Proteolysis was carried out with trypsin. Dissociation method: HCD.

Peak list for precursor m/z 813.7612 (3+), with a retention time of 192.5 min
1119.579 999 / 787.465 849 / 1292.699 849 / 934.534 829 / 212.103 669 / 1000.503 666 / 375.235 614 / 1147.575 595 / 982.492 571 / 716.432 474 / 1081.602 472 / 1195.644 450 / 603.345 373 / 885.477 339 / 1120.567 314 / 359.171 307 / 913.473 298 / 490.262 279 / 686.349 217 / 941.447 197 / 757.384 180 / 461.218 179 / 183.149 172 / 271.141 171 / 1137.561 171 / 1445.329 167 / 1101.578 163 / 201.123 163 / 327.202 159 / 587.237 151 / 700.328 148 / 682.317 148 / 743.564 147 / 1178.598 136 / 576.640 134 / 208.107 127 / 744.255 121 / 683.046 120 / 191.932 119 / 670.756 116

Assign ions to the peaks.
b2 201.12; internal-PN 212.10; internal-VAGV 327.20; internal-FPN 359.17; y3 375.24; y4 490.26; y5 603.35; b6 686.35; y6 716.43; b7 757.38; y7 787.47; a9 885.48; b9 913.47; y8 934.53; b10-18 982.49; b10 1000.50; y9 1081.60; a11 1119.58; b11 1147.58; y10 1195.64; y11 1292.70

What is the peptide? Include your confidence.
  LSDRDVAGVSFPNFFALIDSLR	near certain, 99%